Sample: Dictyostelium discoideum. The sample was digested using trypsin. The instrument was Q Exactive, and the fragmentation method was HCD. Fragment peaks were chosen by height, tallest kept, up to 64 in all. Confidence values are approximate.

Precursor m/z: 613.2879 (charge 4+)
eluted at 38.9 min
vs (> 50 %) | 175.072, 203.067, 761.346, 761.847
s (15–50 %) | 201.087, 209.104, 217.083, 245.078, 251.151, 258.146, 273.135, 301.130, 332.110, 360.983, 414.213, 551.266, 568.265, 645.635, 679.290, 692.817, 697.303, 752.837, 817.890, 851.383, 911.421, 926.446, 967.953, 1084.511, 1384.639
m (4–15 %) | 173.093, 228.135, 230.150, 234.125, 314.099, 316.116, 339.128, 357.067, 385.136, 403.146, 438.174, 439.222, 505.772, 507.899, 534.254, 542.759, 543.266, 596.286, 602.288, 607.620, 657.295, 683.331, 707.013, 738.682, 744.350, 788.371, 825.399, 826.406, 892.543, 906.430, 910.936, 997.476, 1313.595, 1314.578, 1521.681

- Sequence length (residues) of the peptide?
  Length: 21 residues.

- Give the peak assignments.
  173.093 AT internal
175.072 a2
201.087 EA internal
203.067 b2
209.104 HA internal
217.083 DE-CO internal
228.135 IN internal
230.150 TK internal
245.078 DE internal
251.151 LH internal
258.146 y2-H2O
273.135 NW-CO internal
301.130 NW internal
314.099 b3-H2O
316.116 DEA internal
332.110 b3
385.136 b4-H2O
403.146 b4
414.213 INW internal
438.174 HAND internal
439.222 y3
507.899 y13+++
534.254 y9-NH3++
542.759 y9++
568.265 y4
607.620 y15+++
645.635 y16+++
657.295 y11++
679.290 y5-H2O
683.331 y17+++
692.817 y12++
697.303 y5
707.013 y18+++
752.837 y13-NH3++
761.346 y13++
761.847 y13++ iso1
788.371 y20+++
817.890 y14++
825.399 y6
910.936 y15++
911.421 b8-H2O
926.446 y7
967.953 y16++
997.476 y8
1084.511 y9
1313.595 y11
1384.639 y12
1521.681 y13

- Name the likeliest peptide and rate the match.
  SDEAINWLHANDSATKEEYEK
Confidence: high
Close rivals: n/a

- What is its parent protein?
  Heat shock cognate 70 kDa protein 2 (hspE-1, Q557E0), residues 573 to 593.